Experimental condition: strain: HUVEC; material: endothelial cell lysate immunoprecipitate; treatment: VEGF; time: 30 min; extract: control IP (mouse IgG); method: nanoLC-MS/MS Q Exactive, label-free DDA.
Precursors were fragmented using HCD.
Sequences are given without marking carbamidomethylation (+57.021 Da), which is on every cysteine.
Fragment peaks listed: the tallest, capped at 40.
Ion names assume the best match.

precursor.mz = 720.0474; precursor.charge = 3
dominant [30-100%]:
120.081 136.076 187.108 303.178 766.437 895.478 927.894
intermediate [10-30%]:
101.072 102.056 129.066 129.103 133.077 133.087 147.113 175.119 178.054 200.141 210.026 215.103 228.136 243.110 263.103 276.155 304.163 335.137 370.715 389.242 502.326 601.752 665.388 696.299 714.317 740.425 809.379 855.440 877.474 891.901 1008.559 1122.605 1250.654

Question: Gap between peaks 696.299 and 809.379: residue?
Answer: Difference 113.080, in line with leucine or isoleucine (L/I) (residue mass 113.084).

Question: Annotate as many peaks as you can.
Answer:
m/z 895.478: y7
m/z 120.081: imm F
m/z 136.076: imm Y
m/z 187.108: DV-CO internal
m/z 766.437: y6
m/z 129.103: y1-H2O
m/z 263.103: b2
m/z 389.242: y3
m/z 215.103: DV internal
m/z 696.299: b6
m/z 1250.654: y11
m/z 809.379: b7
m/z 276.155: y2
m/z 665.388: y5
m/z 877.474: y7-H2O
m/z 335.137: NGY internal
m/z 1122.605: y9
m/z 200.141: NI-CO internal
m/z 243.110: GAN internal
m/z 147.113: y1
m/z 502.326: y4
m/z 101.072: GA-CO internal
m/z 129.066: GA internal
m/z 102.056: imm E
m/z 1008.559: y8
m/z 228.136: NI internal

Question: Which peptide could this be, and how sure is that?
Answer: FDVNGYIVGANIETYLLEK (0.99)

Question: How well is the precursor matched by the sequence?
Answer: Compared with the calculated m/z (720.0404), the error amounts to +9.7 ppm.

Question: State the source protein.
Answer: Myosin-9 (MYH9, P35579), residues 243 to 261.

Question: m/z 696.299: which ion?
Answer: m/z 696.299 is assigned as b6, that is, the first 6 residues (FDVNGY), charge 1+.

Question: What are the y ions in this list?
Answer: y1, y2, y3, y4, y5, y6, y7, y8, y9 and y11.